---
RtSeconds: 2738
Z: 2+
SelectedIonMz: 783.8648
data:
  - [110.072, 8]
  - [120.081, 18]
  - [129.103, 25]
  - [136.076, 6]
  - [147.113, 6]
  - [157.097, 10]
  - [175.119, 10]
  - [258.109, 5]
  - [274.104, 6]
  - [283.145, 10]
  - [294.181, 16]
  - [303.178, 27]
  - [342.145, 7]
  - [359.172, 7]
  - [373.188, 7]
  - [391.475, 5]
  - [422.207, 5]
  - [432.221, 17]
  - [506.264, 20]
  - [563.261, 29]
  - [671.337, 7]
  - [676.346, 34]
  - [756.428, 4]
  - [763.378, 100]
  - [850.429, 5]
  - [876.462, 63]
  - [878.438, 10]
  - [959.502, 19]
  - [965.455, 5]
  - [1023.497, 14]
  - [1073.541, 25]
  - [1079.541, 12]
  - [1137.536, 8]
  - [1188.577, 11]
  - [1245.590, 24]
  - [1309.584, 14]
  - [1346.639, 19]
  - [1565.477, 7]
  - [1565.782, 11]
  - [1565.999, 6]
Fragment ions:
* 763.38 = y6
* 876.46 = y7
* 676.35 = y5
* 563.26 = y4
* 303.18 = y2
* 129.10 = a2
* 1073.54 = y9-CH4SO
* 1245.59 = y11-CH4SO
* 959.50 = y8-CH4SO
* 1346.64 = y12-CH4SO
* 432.22 = y3
* 1023.50 = y8
* 1309.58 = y11
* 1188.58 = y10-CH4SO
* 157.10 = b2
* 175.12 = y1
* 1137.54 = y9
* 274.10 = internal TGD
* 258.11 = internal EQ
Interpretation: GVTGDNM(ox)LSLMEQR, 0.65 / GVTGDNM(ox)ISLMEQR, 0.30
The sequence fits with Ile and with Leu.
Measured neutral mass: 1565.715 Da
Probably co-isolated: NPFQLDSKEPDFK [z=2] - y1 147.11, y2 294.18, b3 359.17, y4 506.26, y7 850.43, y8 965.46

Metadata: Conditions of this sample: organism: Treponema phagedenis; material: cell pellet. The sample was digested using trypsin. Mass spectrometer used: Q Exactive.